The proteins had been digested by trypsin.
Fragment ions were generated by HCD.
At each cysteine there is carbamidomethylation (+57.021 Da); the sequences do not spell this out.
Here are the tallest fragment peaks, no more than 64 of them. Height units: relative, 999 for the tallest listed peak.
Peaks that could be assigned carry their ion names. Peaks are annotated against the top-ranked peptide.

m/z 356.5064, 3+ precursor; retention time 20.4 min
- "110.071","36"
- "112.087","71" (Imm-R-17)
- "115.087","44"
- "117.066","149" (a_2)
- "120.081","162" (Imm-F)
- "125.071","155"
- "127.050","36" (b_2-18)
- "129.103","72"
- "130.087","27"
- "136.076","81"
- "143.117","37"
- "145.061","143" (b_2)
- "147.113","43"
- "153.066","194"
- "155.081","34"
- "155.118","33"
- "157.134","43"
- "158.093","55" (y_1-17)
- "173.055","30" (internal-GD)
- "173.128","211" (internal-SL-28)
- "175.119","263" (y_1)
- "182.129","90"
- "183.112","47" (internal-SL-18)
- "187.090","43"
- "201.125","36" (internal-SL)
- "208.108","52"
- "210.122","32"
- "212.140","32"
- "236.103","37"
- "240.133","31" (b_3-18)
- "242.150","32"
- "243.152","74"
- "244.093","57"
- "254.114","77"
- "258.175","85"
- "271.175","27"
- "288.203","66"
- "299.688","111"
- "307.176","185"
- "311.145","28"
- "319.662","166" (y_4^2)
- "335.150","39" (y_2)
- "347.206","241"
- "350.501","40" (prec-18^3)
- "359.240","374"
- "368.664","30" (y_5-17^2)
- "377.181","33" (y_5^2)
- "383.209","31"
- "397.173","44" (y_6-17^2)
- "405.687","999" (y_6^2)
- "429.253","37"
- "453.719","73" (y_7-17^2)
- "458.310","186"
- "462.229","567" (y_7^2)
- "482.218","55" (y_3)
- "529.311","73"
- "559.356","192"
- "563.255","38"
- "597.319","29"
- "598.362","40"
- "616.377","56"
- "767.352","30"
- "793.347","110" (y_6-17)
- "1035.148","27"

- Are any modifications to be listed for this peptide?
  None to report.

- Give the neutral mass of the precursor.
  1066.497 Da, found by subtracting 1.00728 from the m/z and multiplying the difference by 3.

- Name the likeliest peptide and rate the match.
  GSLGDRFCR
Assignment confidence: 0.99

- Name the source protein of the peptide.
  Phytanoyl-CoA hydroxylase-interacting protein (PHYHIP, Q92561, Homo sapiens), residues 243 to 251; number of other genes with the same peptide: 1.